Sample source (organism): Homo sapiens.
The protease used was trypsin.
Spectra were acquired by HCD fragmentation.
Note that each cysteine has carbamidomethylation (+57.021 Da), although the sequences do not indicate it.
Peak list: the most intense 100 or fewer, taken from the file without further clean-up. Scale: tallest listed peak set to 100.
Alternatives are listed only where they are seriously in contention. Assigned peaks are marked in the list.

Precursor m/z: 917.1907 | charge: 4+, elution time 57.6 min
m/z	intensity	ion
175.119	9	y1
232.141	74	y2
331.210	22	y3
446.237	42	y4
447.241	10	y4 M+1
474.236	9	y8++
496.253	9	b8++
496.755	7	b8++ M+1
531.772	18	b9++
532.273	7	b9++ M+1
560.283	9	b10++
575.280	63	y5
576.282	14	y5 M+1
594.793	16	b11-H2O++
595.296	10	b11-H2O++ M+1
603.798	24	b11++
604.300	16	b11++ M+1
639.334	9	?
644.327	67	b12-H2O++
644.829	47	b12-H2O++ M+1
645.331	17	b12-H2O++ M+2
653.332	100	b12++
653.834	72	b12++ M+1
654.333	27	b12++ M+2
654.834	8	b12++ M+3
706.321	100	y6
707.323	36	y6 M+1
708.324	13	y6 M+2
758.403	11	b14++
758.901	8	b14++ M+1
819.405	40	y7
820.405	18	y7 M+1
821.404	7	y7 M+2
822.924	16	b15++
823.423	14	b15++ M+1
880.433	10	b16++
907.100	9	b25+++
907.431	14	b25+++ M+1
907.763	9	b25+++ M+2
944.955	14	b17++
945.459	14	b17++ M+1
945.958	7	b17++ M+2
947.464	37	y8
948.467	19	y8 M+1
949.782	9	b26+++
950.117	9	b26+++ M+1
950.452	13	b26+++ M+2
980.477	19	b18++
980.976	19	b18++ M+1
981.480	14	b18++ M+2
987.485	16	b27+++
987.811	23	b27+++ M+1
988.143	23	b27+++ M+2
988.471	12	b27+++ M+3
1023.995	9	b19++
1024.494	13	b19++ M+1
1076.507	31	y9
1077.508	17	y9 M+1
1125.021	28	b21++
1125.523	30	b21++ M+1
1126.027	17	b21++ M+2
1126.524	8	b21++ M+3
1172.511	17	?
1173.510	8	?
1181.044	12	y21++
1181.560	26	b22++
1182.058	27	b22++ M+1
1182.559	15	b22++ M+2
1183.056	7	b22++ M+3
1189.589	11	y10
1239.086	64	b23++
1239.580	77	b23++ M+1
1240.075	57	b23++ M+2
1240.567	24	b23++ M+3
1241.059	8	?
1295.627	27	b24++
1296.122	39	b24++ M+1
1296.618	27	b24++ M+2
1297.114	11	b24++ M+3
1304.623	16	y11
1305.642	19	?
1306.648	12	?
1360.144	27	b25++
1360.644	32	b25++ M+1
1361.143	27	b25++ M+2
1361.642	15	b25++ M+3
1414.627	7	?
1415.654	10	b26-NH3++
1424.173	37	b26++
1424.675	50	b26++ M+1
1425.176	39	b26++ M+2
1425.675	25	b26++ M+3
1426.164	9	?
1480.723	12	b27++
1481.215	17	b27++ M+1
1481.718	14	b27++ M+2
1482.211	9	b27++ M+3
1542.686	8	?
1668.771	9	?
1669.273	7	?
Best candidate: HREPLTQEAGSVPLEDEASSDLDLEQLMEDVGR
Estimated confidence: 0.99
Modified residues: none
Formula: C152H245N43O60S
Calculated monoisotopic mass: 3664.7163 Da
Mass error: +4.8 ppm
Explained intensity: 95%